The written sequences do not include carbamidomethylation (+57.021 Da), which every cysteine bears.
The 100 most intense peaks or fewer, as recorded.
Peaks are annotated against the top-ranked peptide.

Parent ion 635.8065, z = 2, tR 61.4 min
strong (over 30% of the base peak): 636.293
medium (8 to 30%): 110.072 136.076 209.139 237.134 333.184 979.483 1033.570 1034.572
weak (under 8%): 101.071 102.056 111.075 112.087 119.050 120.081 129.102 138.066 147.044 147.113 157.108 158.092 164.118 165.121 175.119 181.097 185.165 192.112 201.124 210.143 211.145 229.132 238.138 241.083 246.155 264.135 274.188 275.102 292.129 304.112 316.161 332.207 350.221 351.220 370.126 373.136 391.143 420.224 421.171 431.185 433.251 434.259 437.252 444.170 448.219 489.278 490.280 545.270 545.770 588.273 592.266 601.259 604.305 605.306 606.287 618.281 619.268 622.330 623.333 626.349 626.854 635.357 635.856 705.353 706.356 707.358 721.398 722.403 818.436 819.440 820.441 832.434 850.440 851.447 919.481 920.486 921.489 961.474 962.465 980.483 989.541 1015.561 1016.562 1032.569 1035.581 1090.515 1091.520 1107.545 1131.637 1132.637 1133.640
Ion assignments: {"175.119": "y1+", "274.188": "y2+", "437.252": "y3+", "622.330": "y5+", "721.398": "y6+", "850.440": "y7+", "979.483": "y8+", "1107.545": "y9+", "292.129": "b2+", "421.171": "b3+", "157.108": "y1-H2O+", "158.092": "y1-NH3+", "420.224": "y3-NH3+", "605.306": "y5-NH3+", "832.434": "y7-H2O+", "961.474": "y8-H2O+", "962.465": "y8-NH3+", "1090.515": "y9-NH3+", "545.270": "y9-H2O++", "275.102": "b2-NH3+", "264.135": "a2+", "448.219": "VGQY internal", "101.071": "imm. Q", "102.056": "imm. E", "112.087": "imm. R-NH3", "136.076": "imm. Y", "545.770": "y9-H2O++ iso1", "623.333": "y5+ iso1", "722.403": "y6+ iso1", "851.447": "y7+ iso1", "980.483": "y8+ iso1", "1091.520": "y9-NH3+ iso1"}
Sequence: YQEEVGQYVR (very high, 99%)
Molecular formula: C56H83N15O19; Mass error: -0.4 ppm; Intensity explained: 23%; Bond coverage: 8 of 9; Protein's organism: Mus musculus; Observed mass: 1269.598 Da; Peptide ends: one end was not made by the enzyme; Order not fixed by the main ion series: G6-Q7

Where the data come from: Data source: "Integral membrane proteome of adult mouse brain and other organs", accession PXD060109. The sample originates from Mus musculus. Sample details: genotype: wild type; material: spleen; extract: integral membrane fraction (carbonate-extracted); time: adult. The protein sample was treated with trypsin for digestion.